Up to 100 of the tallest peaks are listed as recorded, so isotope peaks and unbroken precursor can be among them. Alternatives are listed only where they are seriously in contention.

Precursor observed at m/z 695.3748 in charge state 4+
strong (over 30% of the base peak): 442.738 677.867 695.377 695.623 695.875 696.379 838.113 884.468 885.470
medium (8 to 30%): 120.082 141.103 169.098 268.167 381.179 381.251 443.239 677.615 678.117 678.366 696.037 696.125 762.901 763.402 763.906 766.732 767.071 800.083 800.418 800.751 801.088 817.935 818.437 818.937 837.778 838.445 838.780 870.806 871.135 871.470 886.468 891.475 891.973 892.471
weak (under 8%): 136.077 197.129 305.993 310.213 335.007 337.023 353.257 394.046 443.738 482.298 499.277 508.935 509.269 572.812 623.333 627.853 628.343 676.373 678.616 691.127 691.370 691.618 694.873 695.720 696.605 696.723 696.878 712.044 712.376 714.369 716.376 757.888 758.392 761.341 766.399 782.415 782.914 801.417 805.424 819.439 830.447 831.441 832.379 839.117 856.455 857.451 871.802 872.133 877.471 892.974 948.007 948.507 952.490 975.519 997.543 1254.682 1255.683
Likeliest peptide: APVLTYGQPKQAPPADFIPAHVAFDK [firm]
Mods: none; Formula: C131H196N32O35; Precursor mass error: +5.8 ppm; Protein match: EF-hand domain-containing protein 1 (EFHC1, Q5JVL4); Neutral mass: 2777.470 Da; Order not shown by the fragments: G7-Q8, P9-A12, P14-D16, P19-A20, H21-K26
Labelled peaks: immonium F at 120.08 | immonium Y at 136.08 | a2 at 141.10 | b2 at 169.10 | internal PV at 197.13 | b3 at 268.17 | internal PVL at 310.21 | a4 at 353.26 | internal PPAD at 381.18 | b4 at 381.25 | y8++ at 442.74 | y8++ 13C at 443.24 | y8++ 13C2 at 443.74 | b5 at 482.30 | y9++ at 499.28 | y14+++ at 508.94 | y14+++ 13C at 509.27 | y10++ at 572.81 | internal PAHVAF at 623.33 | b12++ at 627.85 | b13++ at 676.37 | y25++++ at 677.62 | y25++++ 13C at 677.87 | y25++++ 13C2 at 678.12 | y25++++ 13C3 at 678.37 | parent-NH3++++ at 691.13 | parent++++ at 695.38 | parent++++ 13C at 695.62 | parent++++ 13C2 at 695.88 | parent++++ 13C3 at 696.13 | y20+++ at 712.04 | y20+++ 13C at 712.38 | y13++ at 714.37 | y6 at 716.38 | y14++ at 762.90 | y14++ 13C at 763.40 | y14++ 13C2 at 763.91 | y21+++ at 766.40 | y21+++ 13C at 766.73 | y21+++ 13C2 at 767.07 | y22+++ at 800.08 | y22+++ 13C at 800.42 | y22+++ 13C2 at 800.75 | y22+++ 13C3 at 801.09 | b16++ at 817.94 | b16++ 13C at 818.44 | b16++ 13C2 at 818.94 | b16++ 13C3 at 819.44 | b8 at 830.45 | y23+++ at 837.78 | y23+++ 13C at 838.11 | y23+++ 13C2 at 838.45 | y23+++ 13C3 at 838.78 | y24+++ at 870.81 | y24+++ 13C at 871.14 | y24+++ 13C2 at 871.47 | y24+++ 13C3 at 871.80 | y8 at 884.47 | y8 13C at 885.47 | y8 13C2 at 886.47 | b17++ at 891.48 | b17++ 13C at 891.97 | b17++ 13C2 at 892.47 | b17++ 13C3 at 892.97 | b18++ at 948.01 | b18++ 13C at 948.51 | y9 at 997.54 | b12 at 1254.68 | b12 13C at 1255.68

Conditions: The sample was taken from Homo sapiens. Digestion was done with trypsin. For these spectra the fragmentation method was HCD.